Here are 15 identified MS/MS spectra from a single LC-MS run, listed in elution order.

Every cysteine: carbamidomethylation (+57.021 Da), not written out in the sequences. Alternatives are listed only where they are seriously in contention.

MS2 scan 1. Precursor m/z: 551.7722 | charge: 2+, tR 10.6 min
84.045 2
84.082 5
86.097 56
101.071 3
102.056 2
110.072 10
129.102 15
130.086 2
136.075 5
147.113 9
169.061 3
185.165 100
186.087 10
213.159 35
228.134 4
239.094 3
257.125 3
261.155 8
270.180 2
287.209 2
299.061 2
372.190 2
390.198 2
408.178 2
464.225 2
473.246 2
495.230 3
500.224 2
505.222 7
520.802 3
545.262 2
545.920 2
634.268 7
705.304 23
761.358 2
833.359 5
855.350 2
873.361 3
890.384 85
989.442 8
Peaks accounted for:
- 147.113: y1 +K
- 261.155: y2 +N
- 390.198: y3 +E
- 505.222: y4 +D
- 634.268: y5 +E
- 705.304: y6 +A
- 833.359: y7 +Q
- 890.384: y8 +G
- 989.442: y9 +V
- 495.230: y9(2+)
- 213.159: b2 +LV
- 270.180: b3 +G
- 129.102: y1-H2O
- 130.086: y1-NH3
- 372.190: y3-H2O
- 408.178: y7-H2O(2+)
- 873.361: y8-NH3
- 185.165: a2
- 186.087: internal GQ
- 257.125: internal GQA
- 84.045: imm E-H2O
- 84.082: imm K-NH3
- 86.097: imm L/I
- 101.071: imm Q
- 102.056: imm E
What it could be:
- LVGQAEDENK | 99%

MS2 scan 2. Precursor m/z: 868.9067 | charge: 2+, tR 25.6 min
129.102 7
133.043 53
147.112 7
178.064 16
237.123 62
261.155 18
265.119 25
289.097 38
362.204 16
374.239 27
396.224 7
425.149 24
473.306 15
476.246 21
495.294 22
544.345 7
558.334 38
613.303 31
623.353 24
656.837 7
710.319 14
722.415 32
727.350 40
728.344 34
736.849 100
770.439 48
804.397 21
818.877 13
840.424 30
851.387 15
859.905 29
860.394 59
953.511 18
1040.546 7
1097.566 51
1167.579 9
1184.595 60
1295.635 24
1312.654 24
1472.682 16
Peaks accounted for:
- 147.112: y1 +K
- 261.155: y2 +N
- 362.204: y3 +T
- 476.246: y4 +N
- 613.303: y5 +H
- 727.350: y6 +N
- 840.424: y7 +L
- 953.511: y8 +L
- 1040.546: y9 +S
- 1097.566: y10 +G
- 1184.595: y11 +S
- 1312.654: y12 +Q
- 656.837: y12(2+)
- 1472.682: y13 +C
- 736.849: y13(2+)
- 265.119: b2 +TY
- 425.149: b3 +C
- 129.102: y1-H2O
- 710.319: y6-NH3
- 1167.579: y11-NH3
- 1295.635: y12-NH3
- 728.344: y13-NH3(2+)
- 237.123: a2
- 859.905: prec-H2O(2+)
- 860.394: prec-NH3(2+)
- 289.097: internal CQ
- 133.043: imm C(cam)
What it could be:
- TYCQSGSLLNHNTNK | 99%

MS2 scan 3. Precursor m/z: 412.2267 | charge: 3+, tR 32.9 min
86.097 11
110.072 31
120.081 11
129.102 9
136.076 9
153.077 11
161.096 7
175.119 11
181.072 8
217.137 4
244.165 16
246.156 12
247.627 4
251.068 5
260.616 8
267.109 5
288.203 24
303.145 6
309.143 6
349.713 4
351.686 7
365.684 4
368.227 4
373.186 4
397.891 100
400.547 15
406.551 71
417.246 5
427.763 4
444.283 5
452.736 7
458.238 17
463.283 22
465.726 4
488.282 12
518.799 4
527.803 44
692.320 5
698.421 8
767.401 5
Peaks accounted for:
- 175.119: y1 +R
- 288.203: y2 +L
- 417.246: y3 +E
- 488.282: y4 +A
- 698.421: y6 +PL
- 349.713: y6(2+)
- 427.763: y7(2+) +R
- 463.283: y8(2+) +A
- 527.803: y9(2+) +E
- 181.072: b1 +(+43.01)-H
- 518.799: y9-H2O(2+)
- 260.616: b4-NH3(2+)
- 309.143: b5-NH3(2+)
- 365.684: b6-NH3(2+)
- 465.726: b8-NH3(2+)
- 153.077: a1
- 406.551: prec-NH3(3+)
- 86.097: imm L/I
- 110.072: imm H
What it could be:
- (+43.01)-HEARPLAELR | 99%

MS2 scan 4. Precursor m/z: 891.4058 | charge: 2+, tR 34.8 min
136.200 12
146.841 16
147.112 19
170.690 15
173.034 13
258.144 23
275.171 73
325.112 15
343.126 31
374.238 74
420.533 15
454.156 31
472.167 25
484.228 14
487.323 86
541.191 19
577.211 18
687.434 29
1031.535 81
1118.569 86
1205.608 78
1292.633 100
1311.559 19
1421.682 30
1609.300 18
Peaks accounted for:
- 147.112: y1 +K
- 275.171: y2 +Q
- 374.238: y3 +V
- 487.323: y4 +L
- 687.434: y6 +TV
- 1031.535: y10
- 1118.569: y11 +S
- 1205.608: y12 +S
- 1292.633: y13 +S
- 1421.682: y14 +E
- 577.211: b6
- 258.144: y2-NH3
- 343.126: b4-H2O
- 472.167: b5-H2O
What it could be:
- N(+0.98)GSTESSSGDGDTVLVQK | 99%

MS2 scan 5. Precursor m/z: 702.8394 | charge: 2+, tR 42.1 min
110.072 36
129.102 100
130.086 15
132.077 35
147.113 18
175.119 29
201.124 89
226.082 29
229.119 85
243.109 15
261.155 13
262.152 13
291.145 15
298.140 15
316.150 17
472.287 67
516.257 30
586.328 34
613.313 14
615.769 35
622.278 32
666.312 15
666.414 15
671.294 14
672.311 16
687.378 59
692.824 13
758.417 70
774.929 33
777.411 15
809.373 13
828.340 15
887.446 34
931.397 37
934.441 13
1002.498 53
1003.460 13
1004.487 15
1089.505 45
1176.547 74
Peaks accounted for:
- 175.119: y1 +R
- 262.152: y2 +S
- 472.287: y4 +PI
- 586.328: y5 +N
- 687.378: y6 +T
- 758.417: y7 +A
- 887.446: y8 +E
- 1002.498: y9 +D
- 1089.505: y10 +S
- 1176.547: y11 +S
- 229.119: b2 +N(+0.98)L
- 316.150: b3 +S
- 298.140: b3-H2O
- 201.124: a2
What it could be:
- N(+0.98)LSSDEATNPISR | 90%

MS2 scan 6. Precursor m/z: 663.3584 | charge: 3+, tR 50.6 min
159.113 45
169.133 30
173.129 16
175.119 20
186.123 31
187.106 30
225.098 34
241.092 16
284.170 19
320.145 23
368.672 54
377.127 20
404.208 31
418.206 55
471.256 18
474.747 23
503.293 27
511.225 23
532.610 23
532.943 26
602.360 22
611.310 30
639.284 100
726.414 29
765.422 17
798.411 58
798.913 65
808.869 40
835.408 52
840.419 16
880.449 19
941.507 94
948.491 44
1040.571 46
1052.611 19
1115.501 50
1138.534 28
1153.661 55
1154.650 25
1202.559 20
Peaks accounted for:
- 284.170: y2 +HK
- 726.414: y6
- 941.507: y8 +SQ
- 471.256: y8(2+)
- 1040.571: y9 +V
- 1153.661: y10 +L
- 225.098: b2 +SH
- 511.225: b5 +SAQ
- 639.284: b6 +Q
- 320.145: b6(2+)
- 368.672: b7(2+) +P
- 835.408: b8 +V
- 418.206: b8(2+)
- 948.491: b9 +L
- 474.747: b9(2+)
- 159.113: internal VS-CO
- 187.106: internal VS
What it could be:
- SHSAQQPVLVSQTLDIHK | 99%

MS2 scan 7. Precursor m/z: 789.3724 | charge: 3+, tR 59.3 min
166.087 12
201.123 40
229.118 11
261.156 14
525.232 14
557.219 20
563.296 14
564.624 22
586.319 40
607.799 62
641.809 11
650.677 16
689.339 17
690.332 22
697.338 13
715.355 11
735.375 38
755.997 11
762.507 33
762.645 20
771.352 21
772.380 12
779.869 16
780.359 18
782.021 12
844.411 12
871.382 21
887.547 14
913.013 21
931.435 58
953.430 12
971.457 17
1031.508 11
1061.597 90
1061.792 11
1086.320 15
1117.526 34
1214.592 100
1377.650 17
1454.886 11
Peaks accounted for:
- 261.156: y2 +NK
- 586.319: y5 +PVE
- 715.355: y6 +E
- 844.411: y7 +E
- 931.435: y8 +S
- 1117.526: y10 +SV
- 1214.592: y11 +P
- 607.799: y11(2+)
- 1377.650: y12 +Y
- 689.339: y12(2+)
- 229.118: b2 +EV
- 697.338: y6-H2O
- 871.382: b9-H2O
- 201.123: a2
What it could be:
- EVSSADNVSVYPSVSEEPVENK selected as M+1 | 90%

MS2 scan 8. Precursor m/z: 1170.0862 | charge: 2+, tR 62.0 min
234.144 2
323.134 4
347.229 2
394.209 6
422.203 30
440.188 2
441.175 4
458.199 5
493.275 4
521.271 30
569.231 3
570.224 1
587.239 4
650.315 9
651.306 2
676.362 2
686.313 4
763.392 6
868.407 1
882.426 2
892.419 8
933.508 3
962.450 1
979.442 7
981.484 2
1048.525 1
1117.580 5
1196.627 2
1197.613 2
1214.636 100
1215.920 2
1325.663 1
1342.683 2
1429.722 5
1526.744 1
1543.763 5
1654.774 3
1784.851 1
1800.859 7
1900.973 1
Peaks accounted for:
- 234.144: y2 +SK
- 347.229: y3 +L
- 676.362: y6 +SNQ
- 763.392: y7 +S
- 933.508: y9 +GL
- 1117.580: y11 +PS
- 1214.636: y12 +P
- 1342.683: y13 +Q
- 1429.722: y14 +S
- 1543.763: y15 +N
- 1800.859: y17 +EQ
- 1048.525: y20(2+) +PVV
- 1196.627: y12-H2O
- 1197.613: y12-NH3
- 1325.663: y13-NH3
- 1526.744: y15-NH3
- 1654.774: y16-NH3
- 323.134: b3-NH3
- 422.203: b4-NH3
- 521.271: b5-NH3
- 650.315: b6-NH3
- 892.419: b8-NH3
- 979.442: b9-NH3
- 458.199: internal QNSQ
What it could be:
- QNPVVEQNSQPPSGLSSNQLSK selected as M+1 | 90%

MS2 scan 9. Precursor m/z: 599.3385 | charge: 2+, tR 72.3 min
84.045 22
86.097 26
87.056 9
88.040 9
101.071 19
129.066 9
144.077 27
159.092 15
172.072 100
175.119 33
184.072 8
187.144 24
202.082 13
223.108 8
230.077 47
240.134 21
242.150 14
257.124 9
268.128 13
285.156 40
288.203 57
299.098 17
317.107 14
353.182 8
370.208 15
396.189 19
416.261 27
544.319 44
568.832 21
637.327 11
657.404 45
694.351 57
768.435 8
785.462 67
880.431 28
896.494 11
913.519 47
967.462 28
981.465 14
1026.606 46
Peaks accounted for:
- 175.119: y1 +R
- 288.203: y2 +L
- 416.261: y3 +Q
- 544.319: y4 +Q
- 657.404: y5 +L
- 785.462: y6 +Q
- 913.519: y7 +Q
- 1026.606: y8 +L
- 172.072: b1 +(+43.01)-Q
- 285.156: b2 +L
- 768.435: y6-NH3
- 896.494: y7-NH3
- 268.128: b2-NH3
- 396.189: b3-NH3
- 637.327: b5-NH3
- 144.077: a1
- 242.150: internal LQ
- 257.124: internal QQ
- 370.208: internal LQQ
- 84.045: imm Q-NH3
- 86.097: imm L/I
- 101.071: imm Q
What it could be:
- (+43.01)-QLQQLQQLR | 99%

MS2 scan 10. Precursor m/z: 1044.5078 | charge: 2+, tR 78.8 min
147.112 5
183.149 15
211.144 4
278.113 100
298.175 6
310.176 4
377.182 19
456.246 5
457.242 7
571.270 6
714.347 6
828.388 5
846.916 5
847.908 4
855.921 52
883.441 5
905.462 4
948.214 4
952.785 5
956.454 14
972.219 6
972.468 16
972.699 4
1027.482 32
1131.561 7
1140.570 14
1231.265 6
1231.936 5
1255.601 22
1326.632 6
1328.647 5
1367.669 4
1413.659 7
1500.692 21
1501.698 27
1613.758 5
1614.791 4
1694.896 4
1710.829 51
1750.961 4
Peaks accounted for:
- 147.112: y1 +K
- 310.176: y2 +Y
- 457.242: y3 +F
- 714.347: y5 +QE
- 828.388: y6 +N
- 956.454: y7 +Q
- 1027.482: y8 +A
- 1140.570: y9 +I
- 1255.601: y10 +D
- 1326.632: y11 +A
- 1413.659: y12 +S
- 1500.692: y13 +S
- 1613.758: y14 +I
- 1710.829: y15 +P
- 855.921: y15(2+)
- 905.462: y16(2+) +V
- 278.113: b2 +YN
- 377.182: b3 +V
- 1131.561: b11
- 846.916: y15-H2O(2+)
- 183.149: internal PI-CO
- 211.144: internal PI
- 298.175: internal PIS
- 456.246: internal PISSA
- 571.270: internal PISSAD
- 1501.698: y13 isotope
What it could be:
- YNVPISSADIAQNQEFYK selected as M+1 | 90%

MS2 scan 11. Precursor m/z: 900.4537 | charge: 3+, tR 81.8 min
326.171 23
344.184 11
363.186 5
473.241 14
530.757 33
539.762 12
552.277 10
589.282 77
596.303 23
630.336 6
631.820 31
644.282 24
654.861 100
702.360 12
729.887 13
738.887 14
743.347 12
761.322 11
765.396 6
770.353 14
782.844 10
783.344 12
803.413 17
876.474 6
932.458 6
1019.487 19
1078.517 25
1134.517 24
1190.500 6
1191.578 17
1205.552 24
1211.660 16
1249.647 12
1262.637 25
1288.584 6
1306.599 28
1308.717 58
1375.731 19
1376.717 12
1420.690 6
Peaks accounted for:
- 363.186: y3 +SEK
- 589.282: y5 +PE
- 702.360: y6 +L
- 803.413: y7 +T
- 932.458: y8 +E
- 1019.487: y9 +S
- 1134.517: y10 +D
- 1205.552: y11 +A
- 1306.599: y12 +T
- 1288.584: y12-H2O
- 552.277: b5-NH3
- 1078.517: b11-NH3
- 539.762: b11-NH3(2+)
- 596.303: b12-NH3(2+)
- 1262.637: b13-NH3
- 631.820: b13-NH3(2+)
- 1375.731: b14-NH3
- 738.887: b15-NH3(2+)
- 326.171: internal ETL-H2O
- 344.184: internal ETL
What it could be:
- QSKPQPDAATALAITADSETLPESEK selected as M+1 | 90%

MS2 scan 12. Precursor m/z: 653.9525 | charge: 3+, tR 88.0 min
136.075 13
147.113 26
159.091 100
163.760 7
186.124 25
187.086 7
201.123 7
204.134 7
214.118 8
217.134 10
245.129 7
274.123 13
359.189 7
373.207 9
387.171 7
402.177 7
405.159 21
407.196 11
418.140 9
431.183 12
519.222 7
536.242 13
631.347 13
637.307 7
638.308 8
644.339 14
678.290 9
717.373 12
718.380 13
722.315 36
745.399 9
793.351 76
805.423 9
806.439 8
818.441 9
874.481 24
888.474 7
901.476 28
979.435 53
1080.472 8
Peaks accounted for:
- 147.113: y1 +K
- 407.196: y3 +ME
- 536.242: y4 +E
- 722.315: y5 +W
- 793.351: y6 +A
- 979.435: y7 +W
- 1080.472: y8 +T
- 274.123: b2 +IC
- 402.177: b3 +Q
- 678.290: b5 +EF
- 418.140: internal CQE
- 519.222: internal QEFN
- 159.091: imm W
What it could be:
- ICQEFNSTWAWEMEK selected as M+1 | 90%

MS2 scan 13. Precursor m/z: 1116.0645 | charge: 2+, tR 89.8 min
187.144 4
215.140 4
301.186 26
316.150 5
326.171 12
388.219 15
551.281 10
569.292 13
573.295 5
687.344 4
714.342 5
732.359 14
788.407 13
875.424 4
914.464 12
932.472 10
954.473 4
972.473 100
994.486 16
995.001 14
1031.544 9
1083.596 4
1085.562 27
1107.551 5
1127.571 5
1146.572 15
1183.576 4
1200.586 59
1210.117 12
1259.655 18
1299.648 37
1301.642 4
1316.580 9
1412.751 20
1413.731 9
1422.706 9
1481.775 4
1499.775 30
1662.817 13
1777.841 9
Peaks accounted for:
- 301.186: y3 +PGK
- 388.219: y4 +S
- 573.295: y6 +GQ
- 687.344: y7 +N
- 875.424: y9 +ST
- 972.473: y10 +P
- 1085.562: y11 +L
- 1200.586: y12 +D
- 1299.648: y13 +V
- 1412.751: y14 +L
- 1499.775: y15 +S
- 1662.817: y16 +Y
- 1777.841: y17 +D
- 994.486: y19(2+) +PL
- 569.292: b6
- 732.359: b7 +Y
- 932.472: b9 +SL
- 1031.544: b10 +V
- 1146.572: b11 +D
- 1259.655: b12 +L
- 954.473: y10-H2O
- 1183.576: y12-NH3
- 1481.775: y15-H2O
- 551.281: b6-H2O
- 714.342: b7-H2O
- 914.464: b9-H2O
- 1107.551: prec-NH3(2+)
- 326.171: internal PLD
What it could be:
- VGSPLDYSLVDLPSTNGQSPGK | 99%

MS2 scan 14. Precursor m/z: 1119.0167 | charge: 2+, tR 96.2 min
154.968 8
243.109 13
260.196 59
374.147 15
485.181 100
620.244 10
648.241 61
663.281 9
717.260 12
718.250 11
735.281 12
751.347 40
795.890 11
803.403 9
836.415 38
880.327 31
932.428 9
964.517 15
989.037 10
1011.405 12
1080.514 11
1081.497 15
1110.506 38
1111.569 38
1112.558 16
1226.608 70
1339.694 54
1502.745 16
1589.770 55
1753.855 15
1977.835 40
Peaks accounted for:
- 260.196: y2 +IK
- 836.415: y7
- 964.517: y8 +K
- 1111.569: y9 +F
- 1226.608: y10 +D
- 1339.694: y11 +I
- 1502.745: y12 +Y
- 1589.770: y13 +S
- 485.181: b4
- 648.241: b5 +Y
- 735.281: b6 +S
- 1011.405: b8 +YI
- 1977.835: b16
- 932.428: y15-NH3(2+)
- 717.260: b6-H2O
- 718.250: b6-NH3
- 880.327: b7-H2O
- 1110.506: prec-NH3(2+)
- 243.109: internal NQ
- 374.147: internal MNQ
What it could be:
- (-17.03)-QMNQYSYIDFKFEQGDIK | 99%

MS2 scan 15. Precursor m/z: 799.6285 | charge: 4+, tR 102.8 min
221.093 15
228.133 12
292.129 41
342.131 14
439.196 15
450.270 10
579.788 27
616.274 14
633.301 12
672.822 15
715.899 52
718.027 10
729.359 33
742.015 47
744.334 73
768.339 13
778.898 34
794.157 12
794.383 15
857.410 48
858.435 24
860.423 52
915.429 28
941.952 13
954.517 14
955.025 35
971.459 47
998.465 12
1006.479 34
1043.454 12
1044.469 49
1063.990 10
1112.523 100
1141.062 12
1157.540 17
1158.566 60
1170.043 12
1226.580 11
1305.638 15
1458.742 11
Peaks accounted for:
- 1158.566: y8
- 579.788: y8(2+)
- 672.822: y10(2+) +AD
- 729.359: y11(2+) +L
- 778.898: y12(2+) +V
- 860.423: y13(2+) +Y
- 941.952: y14(2+) +Y
- 1006.479: y15(2+) +E
- 1063.990: y16(2+) +D
- 1112.523: y17(2+) +P
- 742.015: y17(3+)
- 616.274: b5
- 744.334: b6 +Q
- 857.410: b7 +L
- 971.459: b8 +N
- 1044.469: y7-NH3
- 228.133: internal LN
- 292.129: internal YQ
- 342.131: internal PDE
What it could be:
- LHDSYQLNPDEYYVLADPWRQEWEK selected as M+1 | 90%

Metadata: The sample was taken from Homo sapiens. The sample: strain: U2OS; treatment: untreated; time: 0 h; extract: His10-SUMO-2 conjugate purification (denaturing). The peptides come from proteins digested with trypsin. Fragmentation was done with HCD.